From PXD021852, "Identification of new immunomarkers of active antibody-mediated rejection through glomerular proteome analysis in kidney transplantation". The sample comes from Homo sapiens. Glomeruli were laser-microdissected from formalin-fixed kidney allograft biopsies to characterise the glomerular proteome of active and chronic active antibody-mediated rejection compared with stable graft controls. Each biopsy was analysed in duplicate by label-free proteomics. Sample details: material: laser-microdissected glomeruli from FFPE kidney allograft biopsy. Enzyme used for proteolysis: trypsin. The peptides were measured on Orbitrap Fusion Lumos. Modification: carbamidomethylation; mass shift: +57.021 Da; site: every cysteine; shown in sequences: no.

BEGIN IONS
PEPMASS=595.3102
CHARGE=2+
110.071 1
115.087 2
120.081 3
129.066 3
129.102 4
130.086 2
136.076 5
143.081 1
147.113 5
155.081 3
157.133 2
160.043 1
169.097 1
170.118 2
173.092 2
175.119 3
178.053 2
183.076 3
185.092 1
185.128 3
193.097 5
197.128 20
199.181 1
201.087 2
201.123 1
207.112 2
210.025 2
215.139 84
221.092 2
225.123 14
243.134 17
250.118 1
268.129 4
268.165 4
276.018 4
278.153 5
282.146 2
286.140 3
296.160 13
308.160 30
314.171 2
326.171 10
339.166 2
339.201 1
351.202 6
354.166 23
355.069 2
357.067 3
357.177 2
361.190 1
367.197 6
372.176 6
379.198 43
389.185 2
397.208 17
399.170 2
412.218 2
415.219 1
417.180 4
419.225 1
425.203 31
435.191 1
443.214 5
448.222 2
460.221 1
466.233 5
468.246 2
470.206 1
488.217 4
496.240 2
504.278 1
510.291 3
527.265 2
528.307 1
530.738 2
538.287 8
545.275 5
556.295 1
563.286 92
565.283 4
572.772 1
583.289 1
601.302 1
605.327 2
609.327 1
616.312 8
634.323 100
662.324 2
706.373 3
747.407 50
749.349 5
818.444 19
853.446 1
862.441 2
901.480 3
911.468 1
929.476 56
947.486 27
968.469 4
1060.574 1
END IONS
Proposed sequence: EIT[Formyl]ALAPSTMK
P(correct): 0.90
Alternatives: n/a
Chemical formula: C51H88N12O18S
Share of listed intensity explained: 77%
Backbone bonds with an ion: 10 of 10
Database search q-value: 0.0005
Precursor neutral mass: 1188.606 Da
Residues whose order the peaks leave open: none
Identified fragments: y1-H2O (129.10); y1-NH3 (130.09); y1 (147.11); internal AL-CO (157.13); internal AP (169.10); internal T[Formyl]A-CO (173.09); internal T[Formyl]A-H2O (183.08); internal PS (185.09); internal AL (185.13); internal T[Formyl]A (201.09); a2 (215.14); b2-H2O (225.12); b2 (243.13); internal PST-H2O (268.13); y2 (278.15); y5²⁺ (282.15); internal PST (286.14); internal IT[Formyl]A-H2O (296.16); internal IT[Formyl]A (314.17); b3-H2O (354.17); internal APST (357.18); y3-H2O (361.19); b3 (372.18); y3 (379.20); a4 (415.22); internal PSTM (417.18); b4-H2O (425.20); b4 (443.21); y4-H2O (448.22); y4 (466.23); b5-H2O (538.29); y5-H2O (545.28); b5 (556.30); y5 (563.29); b6-H2O (609.33); y6-H2O (616.31); y6 (634.32); b7-H2O (706.37); y7 (747.41); y8 (818.44); y9-H2O (929.48); y9 (947.49); y10 (1060.57)